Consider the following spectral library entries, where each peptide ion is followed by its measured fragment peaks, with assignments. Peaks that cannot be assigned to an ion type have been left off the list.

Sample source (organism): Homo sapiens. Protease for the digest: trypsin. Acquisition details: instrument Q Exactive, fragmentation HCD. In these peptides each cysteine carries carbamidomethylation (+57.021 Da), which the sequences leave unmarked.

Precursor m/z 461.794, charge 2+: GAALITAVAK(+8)
101.072/0.45 "a(2)"
129.066/0.75 "b(2)"
137.117/0.38 "y(1)-H2O"
155.128/0.25 "y(1)"
200.103/0.84 "b(3)"
226.165/0.36 "y(2)"
268.166/0.30 "int ITA-H2O"
272.161/0.08 "int TAV"
285.193/0.17 "a(4)"
286.177/0.09 "int ITA"
313.189/0.11 "b(4)"
325.233/0.15 "y(3)"
343.197/0.11 "int TAVA"
385.243/0.06 "int ITAV"
396.271/0.19 "y(4)"
399.262/0.06 "int ALIT"
452.790/0.08 "p-H2O^2+"
497.319/0.58 "y(5)"
592.394/0.06 "y(6)-H2O"
610.402/1.00 "y(6)"
723.491/0.30 "y(7)"
794.529/0.25 "y(8)"
Probability correct: 0.99

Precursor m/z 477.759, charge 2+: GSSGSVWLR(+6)
117.066/0.29 "a(2)"
145.061/0.44 "b(2)"
181.139/0.60 "y(1)"
214.083/0.38 "b(3)-H2O"
294.223/0.24 "y(2)"
396.726/0.25 "y(7)-H2O^2+"
480.303/1.00 "y(3)"
579.368/0.32 "y(4)"
666.406/0.54 "y(5)"
723.423/0.61 "y(6)"
810.458/0.67 "y(7)"
Probability correct: 0.99